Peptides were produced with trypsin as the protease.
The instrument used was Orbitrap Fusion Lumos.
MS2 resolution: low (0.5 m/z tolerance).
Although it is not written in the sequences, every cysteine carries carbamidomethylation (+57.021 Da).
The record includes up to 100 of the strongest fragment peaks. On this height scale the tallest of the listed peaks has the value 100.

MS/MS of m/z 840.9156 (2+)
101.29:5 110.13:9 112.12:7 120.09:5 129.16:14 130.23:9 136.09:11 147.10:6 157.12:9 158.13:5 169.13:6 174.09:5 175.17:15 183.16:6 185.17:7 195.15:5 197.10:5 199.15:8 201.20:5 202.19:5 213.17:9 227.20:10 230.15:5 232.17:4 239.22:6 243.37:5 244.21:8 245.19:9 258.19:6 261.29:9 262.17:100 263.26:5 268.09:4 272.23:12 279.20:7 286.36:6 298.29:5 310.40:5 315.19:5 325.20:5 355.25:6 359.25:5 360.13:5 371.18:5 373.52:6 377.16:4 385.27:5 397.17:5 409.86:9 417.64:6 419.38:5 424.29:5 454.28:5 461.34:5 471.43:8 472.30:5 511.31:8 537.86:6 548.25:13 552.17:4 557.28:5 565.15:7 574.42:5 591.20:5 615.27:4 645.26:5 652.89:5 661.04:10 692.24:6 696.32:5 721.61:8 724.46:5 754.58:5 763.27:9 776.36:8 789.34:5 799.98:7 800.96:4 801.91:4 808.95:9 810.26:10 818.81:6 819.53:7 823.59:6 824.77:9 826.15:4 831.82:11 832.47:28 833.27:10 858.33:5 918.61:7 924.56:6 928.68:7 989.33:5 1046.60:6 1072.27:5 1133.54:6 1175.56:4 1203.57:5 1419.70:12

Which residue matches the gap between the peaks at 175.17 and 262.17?
Observed difference: 87.00. Matching residue: serine (S). Residue mass: 87.03.

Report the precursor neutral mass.
First m/z − 1.00728, then × 2: 1679.817 Da.

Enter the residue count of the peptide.
Its length is 14 residues.

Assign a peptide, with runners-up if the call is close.
RDFELQEATITDSR
ID confidence: almost certain

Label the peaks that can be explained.
ion	m/z
y1	175.17
y2	262.17
y3	377.16
y10	1133.54
b2	272.23
b4	548.25
b6	789.34
b10	1203.57
b12	1419.70
y1-H2O	157.12
y2-NH3	245.19
y3-H2O	359.25
y3-NH3	360.13
a1	129.16
a2 or y2-H2O	244.21
y7 or y13++	763.27
p-H2O++	831.82
immonium F	120.09

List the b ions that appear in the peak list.
b2, b4, b6, b10 and b12.

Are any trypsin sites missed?
Yes: after R1 (1 in all).